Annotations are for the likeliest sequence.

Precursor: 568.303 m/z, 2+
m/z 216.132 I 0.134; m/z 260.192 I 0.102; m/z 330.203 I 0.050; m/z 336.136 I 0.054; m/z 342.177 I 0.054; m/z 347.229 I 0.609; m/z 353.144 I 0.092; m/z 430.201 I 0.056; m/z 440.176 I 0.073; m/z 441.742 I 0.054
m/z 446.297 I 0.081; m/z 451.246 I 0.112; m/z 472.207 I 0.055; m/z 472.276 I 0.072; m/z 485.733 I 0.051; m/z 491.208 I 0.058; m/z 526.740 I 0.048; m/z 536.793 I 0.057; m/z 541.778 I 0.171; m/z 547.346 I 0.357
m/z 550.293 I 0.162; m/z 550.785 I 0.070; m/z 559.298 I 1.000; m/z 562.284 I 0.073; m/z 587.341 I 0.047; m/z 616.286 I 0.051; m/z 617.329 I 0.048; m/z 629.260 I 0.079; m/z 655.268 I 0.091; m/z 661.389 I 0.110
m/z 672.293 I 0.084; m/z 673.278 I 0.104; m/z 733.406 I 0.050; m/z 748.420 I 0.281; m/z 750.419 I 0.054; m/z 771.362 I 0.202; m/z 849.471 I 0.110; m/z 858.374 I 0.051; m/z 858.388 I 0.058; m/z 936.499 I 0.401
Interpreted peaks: 216.132 = int SK, 330.203 = y3-NH3, 347.229 = y3, 446.297 = y4, 547.346 = y5, 559.298 = precursor-H2O 2+, 661.389 = y6, 672.293 = b7-H2O, 673.278 = b7-NH3, 748.420 = y7, 771.362 = b8-H2O, 849.471 = y8, 858.388 = b9-H2O, 936.499 = y9
Top hit: QASTSNTVSKL
Match confidence: 0.99

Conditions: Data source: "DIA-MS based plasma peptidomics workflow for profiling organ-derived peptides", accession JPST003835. The sample analysed here came from Mus musculus. The sample: material: muscle; extract: endogenous peptide extract. Which protease was used? None; the peptides were measured undigested. For these measurements the instrument was timsTOF HT.